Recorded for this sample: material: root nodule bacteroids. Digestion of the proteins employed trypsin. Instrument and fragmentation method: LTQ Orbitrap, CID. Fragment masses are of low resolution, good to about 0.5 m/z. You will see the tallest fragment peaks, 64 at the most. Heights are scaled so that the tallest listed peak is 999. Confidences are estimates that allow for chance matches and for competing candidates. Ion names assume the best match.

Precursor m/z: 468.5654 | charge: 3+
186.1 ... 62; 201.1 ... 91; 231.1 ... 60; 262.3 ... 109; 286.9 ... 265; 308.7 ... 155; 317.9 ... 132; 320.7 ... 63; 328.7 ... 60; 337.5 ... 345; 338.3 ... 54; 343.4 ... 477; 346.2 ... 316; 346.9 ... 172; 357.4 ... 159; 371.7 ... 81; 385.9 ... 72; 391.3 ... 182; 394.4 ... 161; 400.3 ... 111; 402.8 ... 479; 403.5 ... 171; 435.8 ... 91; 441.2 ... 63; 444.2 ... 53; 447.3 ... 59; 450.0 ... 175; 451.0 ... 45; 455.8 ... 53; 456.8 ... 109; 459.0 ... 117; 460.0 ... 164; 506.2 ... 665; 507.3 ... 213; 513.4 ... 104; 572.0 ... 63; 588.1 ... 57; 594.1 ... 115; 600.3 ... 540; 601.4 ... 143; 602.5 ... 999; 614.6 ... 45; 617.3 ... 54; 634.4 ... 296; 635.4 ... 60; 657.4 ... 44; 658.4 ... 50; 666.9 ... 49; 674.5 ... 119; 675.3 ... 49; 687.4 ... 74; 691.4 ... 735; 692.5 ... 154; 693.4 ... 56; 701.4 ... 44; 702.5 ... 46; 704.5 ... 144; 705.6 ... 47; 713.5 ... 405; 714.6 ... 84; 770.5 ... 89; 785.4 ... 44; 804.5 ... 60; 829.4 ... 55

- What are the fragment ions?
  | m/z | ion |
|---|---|
| 262.3 | y2 +SR |
| 391.3 | y3 +E |
| 506.2 | y4 +D |
| 634.4 | y5 +Q |
| 317.9 | y5^2 |
| 691.4 | y6 +G |
| 346.2 | y6^2 |
| 804.5 | y7 +I |
| 402.8 | y7^2 |
| 602.5 | y11^2 |
| 666.9 | y12^2 +E |
| 201.1 | b2 +AE |
| 444.2 | b4 +KD |
| 600.3 | b6 +GV |
| 713.5 | b7 +I |
| 357.4 | b7^2 |
| 770.5 | b8 +G |
| 385.9 | b8^2 |
| 450.0 | b9^2 +Q |
| 572.0 | b11^2 +DE |
| 617.3 | y5-NH3 |
| 601.4 | b6 isotope |
| 635.4 | y5 isotope |
| 692.5 | y6 isotope |
| 714.6 | b7 isotope |

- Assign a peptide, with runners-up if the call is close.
  AEKDGVIGQDESR (99%)

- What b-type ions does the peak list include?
  b2, b4, b6, b7, b8, b9 and b11.

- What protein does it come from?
  Ribosome-recycling factor (frr, A0A2L1CY82, Rhizobium leguminosarum), residues 143 to 155.